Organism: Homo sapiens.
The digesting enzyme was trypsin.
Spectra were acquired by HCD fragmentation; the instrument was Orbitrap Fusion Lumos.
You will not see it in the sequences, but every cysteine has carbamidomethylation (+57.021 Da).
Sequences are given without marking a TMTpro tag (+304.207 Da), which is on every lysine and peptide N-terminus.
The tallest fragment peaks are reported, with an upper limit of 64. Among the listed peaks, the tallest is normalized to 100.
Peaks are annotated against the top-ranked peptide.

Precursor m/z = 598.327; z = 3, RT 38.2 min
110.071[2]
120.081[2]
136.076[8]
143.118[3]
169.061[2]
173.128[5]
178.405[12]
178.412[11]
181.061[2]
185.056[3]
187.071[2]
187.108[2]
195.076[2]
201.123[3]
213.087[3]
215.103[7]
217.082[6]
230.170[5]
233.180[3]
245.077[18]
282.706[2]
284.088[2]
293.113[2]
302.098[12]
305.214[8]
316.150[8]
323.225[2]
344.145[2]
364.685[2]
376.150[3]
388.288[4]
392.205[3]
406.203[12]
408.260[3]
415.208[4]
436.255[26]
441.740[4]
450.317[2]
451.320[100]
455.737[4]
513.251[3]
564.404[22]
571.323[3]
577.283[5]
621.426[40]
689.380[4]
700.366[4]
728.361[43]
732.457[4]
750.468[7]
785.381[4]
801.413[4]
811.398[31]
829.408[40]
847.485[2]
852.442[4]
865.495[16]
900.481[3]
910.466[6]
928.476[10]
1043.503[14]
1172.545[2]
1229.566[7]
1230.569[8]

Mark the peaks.
  451.32 y1 +K
  564.40 y2 +L
  282.71 y2++
  621.43 y3 +G
  750.47 y4 +E
  865.50 y5 +D
  436.26 b1 +M
  728.36 b3 +YE
  829.41 b4 +T
  928.48 b5 +V
  1043.50 b6 +D
  1172.55 b7 +E
  1229.57 b8 +G
  732.46 y4-H2O
  847.49 y5-H2O
  811.40 b4-H2O
  910.47 b5-H2O
  408.26 a1
  571.32 a2
  700.37 a3
  801.41 a4
  900.48 a5
  169.06 int EG-H2O
  173.13 int TV-CO
  187.07 int EG
  187.11 int VD-CO
  201.12 int TV
  215.10 int VD
  217.08 int DE-CO
  245.08 int DE
  284.09 int DEG-H2O
  293.11 int YE
  302.10 int DEG
  316.15 int TVD
  344.15 int VDE
  136.08 imm. Y
  305.21 whole tag
  1230.57 b8 M+1

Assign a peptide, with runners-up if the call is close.
1. MYETVDEGLK | 99%

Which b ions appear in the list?
b1, b3, b4, b5, b6, b7 and b8.

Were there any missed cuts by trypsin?
None.

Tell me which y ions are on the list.
y1, y2, y3, y4 and y5.